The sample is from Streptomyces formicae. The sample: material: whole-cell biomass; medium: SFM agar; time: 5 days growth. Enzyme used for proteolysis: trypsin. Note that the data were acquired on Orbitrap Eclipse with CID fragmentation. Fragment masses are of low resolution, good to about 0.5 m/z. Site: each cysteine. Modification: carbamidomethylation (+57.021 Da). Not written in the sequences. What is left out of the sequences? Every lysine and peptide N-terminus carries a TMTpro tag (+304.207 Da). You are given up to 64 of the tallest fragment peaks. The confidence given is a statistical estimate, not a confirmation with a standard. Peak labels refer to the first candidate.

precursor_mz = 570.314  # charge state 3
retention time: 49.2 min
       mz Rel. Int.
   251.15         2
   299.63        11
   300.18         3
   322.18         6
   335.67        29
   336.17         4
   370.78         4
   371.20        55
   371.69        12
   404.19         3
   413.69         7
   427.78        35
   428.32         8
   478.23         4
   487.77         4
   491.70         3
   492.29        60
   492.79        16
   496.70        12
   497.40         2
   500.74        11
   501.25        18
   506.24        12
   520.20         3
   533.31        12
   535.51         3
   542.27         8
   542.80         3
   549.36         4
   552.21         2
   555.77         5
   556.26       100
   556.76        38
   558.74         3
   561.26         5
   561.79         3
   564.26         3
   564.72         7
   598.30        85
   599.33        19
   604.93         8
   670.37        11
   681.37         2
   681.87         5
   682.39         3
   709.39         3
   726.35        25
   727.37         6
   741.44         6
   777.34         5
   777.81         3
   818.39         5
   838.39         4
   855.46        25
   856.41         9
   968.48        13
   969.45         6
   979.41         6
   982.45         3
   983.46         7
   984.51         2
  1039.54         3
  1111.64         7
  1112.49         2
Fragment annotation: 501.25 y_5; 251.15 y_5²⁺; 598.30 y_6; 299.63 y_6²⁺; 726.35 y_7; 855.46 y_8; 428.32 y_8²⁺; 968.48 y_9; 1039.54 y_10; 520.20 y_10²⁺; 533.31 b_2; 670.37 b_3; 335.67 b_3²⁺; 741.44 b_4; 371.20 b_4²⁺; 427.78 b_5²⁺; 983.46 b_6; 492.29 b_6²⁺; 1111.64 b_7; 556.26 b_7²⁺; 604.93 b_8²⁺; 681.87 b_10²⁺; 709.39 y_7-NH3; 838.39 y_8-NH3; 599.33 y_6 isotope; 727.37 y_7 isotope; 856.41 y_8 isotope; 969.45 y_9 isotope; 984.51 b_6 isotope; 1112.49 b_7 isotope
Best candidate: VEHALEQPPGTAR
Match confidence: high
Formula: C68[13C]7H122N20[15N]2O23
Monoisotopic mass: 1707.9229 Da
Intensity explained: 73%
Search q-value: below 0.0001
From protein: Adenylate cyclase (KY5_2720c, A0A291Q860)
Residues: 423-435
Neutral mass: 1707.920 Da
Residues whose order the peaks leave open: V1-E2, P9-G10, T11-R13